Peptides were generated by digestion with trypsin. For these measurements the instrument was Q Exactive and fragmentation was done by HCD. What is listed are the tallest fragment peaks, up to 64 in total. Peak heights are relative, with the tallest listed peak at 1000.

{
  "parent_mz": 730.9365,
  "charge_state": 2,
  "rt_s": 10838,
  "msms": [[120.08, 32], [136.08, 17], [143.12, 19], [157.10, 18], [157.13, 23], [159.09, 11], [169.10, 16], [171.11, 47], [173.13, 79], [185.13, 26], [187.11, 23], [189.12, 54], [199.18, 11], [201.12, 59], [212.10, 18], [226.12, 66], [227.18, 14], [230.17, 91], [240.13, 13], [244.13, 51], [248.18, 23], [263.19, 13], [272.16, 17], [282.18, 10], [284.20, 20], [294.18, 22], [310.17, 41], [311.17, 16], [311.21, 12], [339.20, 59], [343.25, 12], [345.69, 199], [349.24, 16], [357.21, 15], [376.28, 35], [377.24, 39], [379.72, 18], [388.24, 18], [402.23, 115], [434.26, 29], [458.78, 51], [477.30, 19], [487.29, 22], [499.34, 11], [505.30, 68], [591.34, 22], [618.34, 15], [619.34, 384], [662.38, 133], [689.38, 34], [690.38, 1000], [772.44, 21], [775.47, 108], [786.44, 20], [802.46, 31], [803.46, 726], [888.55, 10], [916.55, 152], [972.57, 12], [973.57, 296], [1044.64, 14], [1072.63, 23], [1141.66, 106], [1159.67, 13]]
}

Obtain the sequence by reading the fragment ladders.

With m/z 730.9365 and charge 2+, the precursor has a neutral mass of 1459.858 Da.

Reading from the N-terminal end, the b series starts at a proton (1.007):
b1 377.24: +376.23 = F with the terminal +229.16
b2 434.26: +57.02 = G
b3 505.30: +71.04 = A
b4 619.34: +114.04 = N
b5 690.38: +71.04 = A
b6 803.46: +113.08 = L/I
b7 916.55: +113.09 = L/I
b8 973.57: +57.02 = G
b9 1072.63: +99.06 = V
b10 1159.67: +87.04 = S
Subtracting water and the last b ion from MH+: 283.19 = an unresolved gap

Putting the steps together: (+229.16)-FGANALLGVS(283.19 Da). This is not a full sequence. Read L as L or I.

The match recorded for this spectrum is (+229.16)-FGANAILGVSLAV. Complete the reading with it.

LAV weighs 283.190, for the gap of 283.19.
The whole peptide comes to 1459.860 Da, against 1459.858 measured.

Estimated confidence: very strong, 99%
Ion assignments:
120.08 immonium F
157.10 int. GV
157.13 int. AI-CO
169.10 int. VS-H2O
171.11 y2-H2O
173.13 int. SL-CO
185.13 int. AI
187.11 int. VS
189.12 y2
199.18 int. IL-CO
201.12 int. SL
226.12 int. GVS-H2O
227.18 int. IL
230.17 tag ion
244.13 int. GVS
272.16 int. SLA
284.20 y3-H2O
349.24 a1
357.21 int. LGVS
377.24 b1
434.26 b2
477.30 a3
487.29 b3-H2O
505.30 b3
591.34 a4
619.34 b4
662.38 a5
690.38 b5
775.47 a6
786.44 b6-NH3
803.46 b6
888.55 a7
916.55 b7
973.57 b8
1044.64 a9
1072.63 b9
1141.66 b10-H2O
1159.67 b10